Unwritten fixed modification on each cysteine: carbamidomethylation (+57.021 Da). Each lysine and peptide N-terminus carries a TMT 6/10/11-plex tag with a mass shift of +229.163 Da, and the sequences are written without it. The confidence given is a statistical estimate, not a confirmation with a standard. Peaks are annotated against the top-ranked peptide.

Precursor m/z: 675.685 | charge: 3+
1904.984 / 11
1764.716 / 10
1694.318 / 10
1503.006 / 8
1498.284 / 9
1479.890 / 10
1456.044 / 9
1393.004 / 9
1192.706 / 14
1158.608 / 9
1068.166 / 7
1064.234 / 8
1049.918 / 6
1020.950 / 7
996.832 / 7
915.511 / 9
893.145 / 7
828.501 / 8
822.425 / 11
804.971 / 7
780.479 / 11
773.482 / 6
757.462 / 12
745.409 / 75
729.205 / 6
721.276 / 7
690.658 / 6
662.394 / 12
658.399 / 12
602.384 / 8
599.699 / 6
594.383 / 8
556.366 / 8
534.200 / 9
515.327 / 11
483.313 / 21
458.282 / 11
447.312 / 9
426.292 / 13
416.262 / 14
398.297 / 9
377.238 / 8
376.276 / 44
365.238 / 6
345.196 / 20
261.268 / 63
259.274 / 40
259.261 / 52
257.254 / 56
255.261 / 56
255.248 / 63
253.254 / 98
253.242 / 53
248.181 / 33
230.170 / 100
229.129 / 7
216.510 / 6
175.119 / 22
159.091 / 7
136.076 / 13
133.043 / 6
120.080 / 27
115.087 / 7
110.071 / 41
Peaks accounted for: 230.170 [tag ion]; 745.409 [b5+]; 120.080 [imm F]; 175.119 [y1+]; 483.313 [b3+]; 416.262 [y4+]; 426.292 [b2+]; 662.394 [y6+]; 515.327 [y5+]; 822.425 [y7+]; 915.511 [b7+]; 398.297 [a2+]; 229.129 [y2-NH3+]; 133.043 [imm C(cam)]
Candidate: PVGFDIGNSSCFVAVAR
Confidence: confident, 99%
Formula: C87[13C]4H142N23[15N]O26S; Calculated mass: 2024.0352 Da; Neutral mass: 2024.033 Da; Stretches of unproven order: P1-V2, F4-D5, I6-G7, N8-S10, A14-A16

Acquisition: Origin (species): Mytilus galloprovincialis. Sample conditions: material: oocytes; multiplexed conditions: seawater control, DMSO 1.5 M, ethylene glycol 1.5 M, each cryoprotectant with flash freezing or monitored slow freezing; fraction: 7. Digestion protease: trypsin. Instrument of acquisition: LTQ Orbitrap Elite.